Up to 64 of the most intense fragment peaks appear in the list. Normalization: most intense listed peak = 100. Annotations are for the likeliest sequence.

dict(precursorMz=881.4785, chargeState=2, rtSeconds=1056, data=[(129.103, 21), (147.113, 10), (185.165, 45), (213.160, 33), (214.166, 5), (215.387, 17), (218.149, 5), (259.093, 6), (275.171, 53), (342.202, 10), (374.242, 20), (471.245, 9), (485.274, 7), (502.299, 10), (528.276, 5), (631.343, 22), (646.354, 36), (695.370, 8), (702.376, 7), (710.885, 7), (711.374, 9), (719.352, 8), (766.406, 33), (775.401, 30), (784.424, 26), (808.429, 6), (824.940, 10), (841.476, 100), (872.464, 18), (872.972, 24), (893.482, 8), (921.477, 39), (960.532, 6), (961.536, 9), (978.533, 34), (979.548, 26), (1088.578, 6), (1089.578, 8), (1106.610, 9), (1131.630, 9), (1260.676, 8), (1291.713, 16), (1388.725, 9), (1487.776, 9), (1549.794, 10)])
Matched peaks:
y1 +K	147.11
y2 +A	218.15
y3 +G	275.17
y4 +V	374.24
y5 +Q	502.30
y6 +E	631.34
y8 +PI	841.48
y9 +H	978.53
y10 +Q	1106.61
y12 +GK	1291.71
y12²⁺	646.35
y13²⁺ +E	710.89
y14 +E	1549.79
y14²⁺	775.40
y15²⁺ +V	824.94
b2 +LV	213.16
b3 +E	342.20
b4 +E	471.25
b5 +G	528.28
b7 +KQ	784.42
b8 +H	921.48
b10 +PI	1131.63
b11 +E	1260.68
b12 +Q	1388.73
b13 +V	1487.78
b15²⁺ +GA	808.43
y1-H2O	129.10
y5-NH3	485.27
y9-H2O	960.53
y10-H2O	1088.58
y10-NH3	1089.58
y13-NH3²⁺	702.38
b7-H2O	766.41
a2	185.17
a8	893.48
prec-H2O²⁺	872.46
prec-NH3²⁺	872.97
int(EE)	259.09
Best hit: LVEEGKQHPIEQVGAK
How sure: confident
Mods: none
Elemental formula: C77H128N22O25
Theoretical neutral mass: 1760.9421 Da
Intensity explained: 90%
From protein: Ketol-acid reductoisomerase (NADP(+)) (ilvC, Q0RDI8)
Position in protein: 305-320
Precursor neutral mass: 1760.942 Da

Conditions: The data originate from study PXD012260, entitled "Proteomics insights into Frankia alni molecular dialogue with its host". Taxon: Frankia alni ACN14a. Proteomic profiling of the nitrogen-fixing actinobacterium Frankia alni ACN14a to define proteins involved in its molecular dialogue with its actinorhizal plant host. Conditions of this sample: strain: ACN14a. The proteins had been digested by trypsin. Data were collected on Q Exactive.